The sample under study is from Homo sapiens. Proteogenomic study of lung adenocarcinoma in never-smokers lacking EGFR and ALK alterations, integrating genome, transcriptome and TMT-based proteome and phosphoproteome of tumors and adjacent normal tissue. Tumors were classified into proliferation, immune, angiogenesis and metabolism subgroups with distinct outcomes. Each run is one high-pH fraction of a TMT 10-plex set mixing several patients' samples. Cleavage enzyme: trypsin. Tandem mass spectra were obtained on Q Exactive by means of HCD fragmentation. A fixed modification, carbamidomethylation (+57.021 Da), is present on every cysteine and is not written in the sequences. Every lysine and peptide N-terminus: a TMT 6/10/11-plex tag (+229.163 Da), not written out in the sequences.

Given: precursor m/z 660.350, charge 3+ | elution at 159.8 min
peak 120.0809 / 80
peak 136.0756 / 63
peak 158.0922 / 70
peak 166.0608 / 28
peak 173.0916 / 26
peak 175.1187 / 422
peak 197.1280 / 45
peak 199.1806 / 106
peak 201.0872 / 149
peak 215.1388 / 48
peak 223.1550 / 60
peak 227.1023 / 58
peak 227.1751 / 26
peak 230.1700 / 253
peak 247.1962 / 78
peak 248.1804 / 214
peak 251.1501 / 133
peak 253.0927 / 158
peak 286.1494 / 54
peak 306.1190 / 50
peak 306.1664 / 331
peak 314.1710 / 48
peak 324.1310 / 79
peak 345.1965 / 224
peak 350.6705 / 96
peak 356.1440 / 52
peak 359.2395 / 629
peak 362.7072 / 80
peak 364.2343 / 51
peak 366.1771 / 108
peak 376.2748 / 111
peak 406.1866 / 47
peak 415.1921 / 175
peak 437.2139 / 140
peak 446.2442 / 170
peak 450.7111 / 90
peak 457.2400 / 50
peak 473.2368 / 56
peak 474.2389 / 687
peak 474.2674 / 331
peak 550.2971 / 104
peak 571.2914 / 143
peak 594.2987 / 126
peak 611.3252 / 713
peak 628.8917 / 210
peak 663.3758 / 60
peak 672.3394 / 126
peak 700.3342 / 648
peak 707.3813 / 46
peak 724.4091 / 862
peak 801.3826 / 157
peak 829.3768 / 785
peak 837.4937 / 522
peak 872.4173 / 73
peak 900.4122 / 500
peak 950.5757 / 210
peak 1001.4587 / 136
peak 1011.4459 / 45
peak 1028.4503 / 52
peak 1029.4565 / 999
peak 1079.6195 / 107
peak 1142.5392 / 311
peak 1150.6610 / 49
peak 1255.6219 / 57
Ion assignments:
y1 175.1187
y3 359.2395
y4 474.2674
y5 611.3252
y5^2 306.1664
y6 724.4091
y6^2 362.7072
y7 837.4937
y8 950.5757
y9 1079.6195
y10 1150.6610
b1 345.1965
b2 474.2389
b3 571.2914
b4 700.3342
b5 829.3768
b6 900.4122
b7 1029.4565
b8 1142.5392
b9 1255.6219
y1-NH3 158.0922
y4-NH3 457.2400
y5-NH3 594.2987
y6-NH3 707.3813
b7-H2O 1011.4459
a2 446.2442
a4 672.3394
a5 801.3826
a6 872.4173
a7 1001.4587
int(EA-CO) 173.0916
int(LI-CO) 199.1806
int(EA) 201.0872
int(LH-CO) 223.1550
int(EP) 227.1023
int(LI) 227.1751
int(LH) 251.1501
int(HD) 253.0927
int(AEL) 314.1710
int(HDA) 324.1310
int(EPE) 356.1440
int(ILH) 364.2343
int(LHD) 366.1771
int(LHDA) 437.2139
cleaved tag 230.1700
Top hit: DEPEEAELILHDALR 0.99
Chemical formula: C83[13C]4H140N21[15N]O30; Matched intensity: 87%; Bonds covered: 13 of 14; Organism: Homo sapiens; Observed mass: 1978.028 Da; Order not shown by the fragments: A13-L14